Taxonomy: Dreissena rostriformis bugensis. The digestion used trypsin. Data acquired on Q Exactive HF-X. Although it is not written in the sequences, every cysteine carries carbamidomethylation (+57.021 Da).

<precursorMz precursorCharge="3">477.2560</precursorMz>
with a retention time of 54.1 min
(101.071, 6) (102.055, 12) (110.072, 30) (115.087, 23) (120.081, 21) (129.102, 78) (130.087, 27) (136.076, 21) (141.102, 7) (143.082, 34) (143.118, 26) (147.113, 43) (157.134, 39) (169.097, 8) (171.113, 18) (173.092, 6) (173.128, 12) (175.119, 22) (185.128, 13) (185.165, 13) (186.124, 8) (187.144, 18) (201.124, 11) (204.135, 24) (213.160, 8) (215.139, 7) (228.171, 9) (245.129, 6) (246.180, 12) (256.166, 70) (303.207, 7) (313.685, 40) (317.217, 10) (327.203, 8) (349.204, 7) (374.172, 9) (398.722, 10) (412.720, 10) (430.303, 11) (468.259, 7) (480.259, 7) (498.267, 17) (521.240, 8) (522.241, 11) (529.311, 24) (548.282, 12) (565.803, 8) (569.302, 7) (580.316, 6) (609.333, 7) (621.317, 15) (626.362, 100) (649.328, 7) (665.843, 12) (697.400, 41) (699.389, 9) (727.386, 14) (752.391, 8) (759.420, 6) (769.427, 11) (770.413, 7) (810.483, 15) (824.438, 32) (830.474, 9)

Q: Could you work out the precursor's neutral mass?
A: Applying (m/z − 1.00728) × 3 yields 1428.746 Da.

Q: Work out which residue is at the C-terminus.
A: Lysine, K.

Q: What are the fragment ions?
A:
ion	m/z
y1 +K	147.113
y2 +V	246.180
y3 +A	317.217
y4 +L	430.303
y7 +DVD	759.420
y11^2	565.803
y13^2 +AE	665.843
b2 +VA	171.113
y1-H2O	129.102
y1-NH3	130.087
y2-H2O	228.171
y12-H2O^2	621.317
a2	143.118
immonium E	102.055

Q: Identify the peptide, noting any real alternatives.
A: VAEGDKADVDLAVK (99%)